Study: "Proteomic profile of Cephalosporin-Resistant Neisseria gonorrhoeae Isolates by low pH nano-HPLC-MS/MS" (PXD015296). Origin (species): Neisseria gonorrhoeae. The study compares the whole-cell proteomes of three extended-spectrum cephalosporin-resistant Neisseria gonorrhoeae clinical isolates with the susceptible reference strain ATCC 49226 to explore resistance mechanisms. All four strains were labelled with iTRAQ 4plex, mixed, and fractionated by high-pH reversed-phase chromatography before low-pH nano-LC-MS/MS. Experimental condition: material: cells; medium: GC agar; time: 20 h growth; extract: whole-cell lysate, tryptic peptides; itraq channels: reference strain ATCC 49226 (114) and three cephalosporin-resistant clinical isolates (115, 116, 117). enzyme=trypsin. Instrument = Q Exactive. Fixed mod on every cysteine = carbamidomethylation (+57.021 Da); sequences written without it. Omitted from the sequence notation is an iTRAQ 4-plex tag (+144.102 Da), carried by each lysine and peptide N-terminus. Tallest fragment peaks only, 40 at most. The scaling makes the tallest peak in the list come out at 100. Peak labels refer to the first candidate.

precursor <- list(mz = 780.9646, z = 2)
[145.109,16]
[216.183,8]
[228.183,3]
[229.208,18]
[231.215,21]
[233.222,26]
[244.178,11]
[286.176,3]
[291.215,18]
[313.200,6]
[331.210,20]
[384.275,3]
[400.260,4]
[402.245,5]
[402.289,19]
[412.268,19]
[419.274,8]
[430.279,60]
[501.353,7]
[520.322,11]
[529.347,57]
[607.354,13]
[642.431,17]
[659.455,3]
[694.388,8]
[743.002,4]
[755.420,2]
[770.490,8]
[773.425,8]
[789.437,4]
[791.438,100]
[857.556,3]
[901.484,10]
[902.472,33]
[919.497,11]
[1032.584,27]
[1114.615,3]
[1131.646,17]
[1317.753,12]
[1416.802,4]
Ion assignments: y1 +K at 291.215 | y2 +Q at 419.274 | y3 +T at 520.322 | y4 +S at 607.354 | y5 +S at 694.388 | y6 +P at 791.438 | y7 +Q at 919.497 | y8 +I at 1032.584 | y9 +V at 1131.646 | y11 +SV at 1317.753 | b1 +V at 244.178 | b2 +S at 331.210 | b3 +V at 430.279 | b4 +V at 529.347 | b5 +I at 642.431 | b6 +Q at 770.490 | y2-NH3 at 402.245 | y6-H2O at 773.425 | y7-H2O at 901.484 | y7-NH3 at 902.472 | y9-NH3 at 1114.615 | b2-H2O at 313.200 | b3-H2O at 412.268 | a1 at 216.183 | a4 at 501.353 | SVV internal at 286.176 | tag ion at 145.109
Putative peptide: VSVVIQPSSTQK [very high, 99%]
Mods: only the fixed ones
Molecular formula: C63[13C]6H121N17[15N]2O21
Monoisotopic mass: 1559.9126 Da
Explained intensity: 82%
Backbone bonds with an ion: 11 of 11
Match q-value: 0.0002